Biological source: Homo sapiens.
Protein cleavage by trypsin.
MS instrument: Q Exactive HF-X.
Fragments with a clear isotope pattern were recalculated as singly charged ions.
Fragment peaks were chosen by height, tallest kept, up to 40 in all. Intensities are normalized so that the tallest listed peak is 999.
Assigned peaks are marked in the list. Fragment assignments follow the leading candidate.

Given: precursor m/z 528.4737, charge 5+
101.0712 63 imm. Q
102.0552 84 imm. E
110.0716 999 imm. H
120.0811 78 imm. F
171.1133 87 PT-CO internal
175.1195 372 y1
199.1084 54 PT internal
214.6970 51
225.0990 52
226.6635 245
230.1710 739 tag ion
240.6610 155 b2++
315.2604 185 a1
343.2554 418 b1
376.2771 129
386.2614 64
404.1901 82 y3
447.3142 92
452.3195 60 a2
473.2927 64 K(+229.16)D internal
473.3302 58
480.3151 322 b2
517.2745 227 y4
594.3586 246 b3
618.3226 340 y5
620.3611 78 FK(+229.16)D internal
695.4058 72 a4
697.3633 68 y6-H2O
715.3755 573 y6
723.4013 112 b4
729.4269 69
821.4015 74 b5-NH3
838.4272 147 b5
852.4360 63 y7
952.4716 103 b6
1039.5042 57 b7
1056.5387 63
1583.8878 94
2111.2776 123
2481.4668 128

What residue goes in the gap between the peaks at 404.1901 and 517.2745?
Observed difference: 113.0844. Matching residue: leucine or isoleucine (L/I). Residue mass: 113.0841.

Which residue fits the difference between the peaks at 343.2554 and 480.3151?
Gap of 137.0597 observed, consistent with residue mass 137.0589 for histidine (H).

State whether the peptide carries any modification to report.
Yes, specifically a TMT 6/10/11-plex tag on the N-terminus and a TMT 6/10/11-plex tag on K10.

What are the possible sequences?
{"(+229.16)-IHNEDNSQFK(+229.16)DHPTLNDR": "very high, 99%"}

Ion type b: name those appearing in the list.
b1, b2, b3, b4, b5, b6 and b7.

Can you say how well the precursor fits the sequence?
The error is +0.8 ppm, given a calculated m/z of 528.4733.

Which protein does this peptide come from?
Serine/threonine-protein kinase tousled-like 2 (TLK2, Q86UE8), residues 444 to 461.